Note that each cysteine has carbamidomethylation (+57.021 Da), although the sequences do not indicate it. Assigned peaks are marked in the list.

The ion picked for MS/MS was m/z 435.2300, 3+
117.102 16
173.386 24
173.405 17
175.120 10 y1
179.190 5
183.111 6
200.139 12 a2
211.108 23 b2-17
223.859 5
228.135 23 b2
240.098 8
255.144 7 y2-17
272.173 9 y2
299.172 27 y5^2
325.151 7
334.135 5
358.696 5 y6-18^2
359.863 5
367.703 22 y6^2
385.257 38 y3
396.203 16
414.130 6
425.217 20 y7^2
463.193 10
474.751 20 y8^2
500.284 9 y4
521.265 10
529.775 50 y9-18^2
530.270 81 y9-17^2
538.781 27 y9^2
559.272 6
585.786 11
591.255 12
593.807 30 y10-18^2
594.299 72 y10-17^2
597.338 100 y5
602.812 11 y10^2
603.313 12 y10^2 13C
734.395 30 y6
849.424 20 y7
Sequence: VQQVDHPDLPR (99%)
PTMs: none | Elemental formula: C56H90N18O18 | Calculated monoisotopic mass: 1302.6680 Da | Explained intensity: 79% | Cleavages seen: 10 of 10 | Protein's organism: Ferrimicrobium acidiphilum | Precursor neutral mass: 1302.668 Da | Cleavage: one end was not made by the enzyme

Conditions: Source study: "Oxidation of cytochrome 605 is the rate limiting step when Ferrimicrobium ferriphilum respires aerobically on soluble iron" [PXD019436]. Sample source (organism): Ferrimicrobium acidiphilum DSM 19497. Sample conditions: run type: fraction series; strain: DSM 19497; material: cells; fraction: basic reverse phase fraction 05. Protein cleavage by trypsin. The peptide ions were fragmented by HCD; the mass spectrometer was Orbitrap Fusion.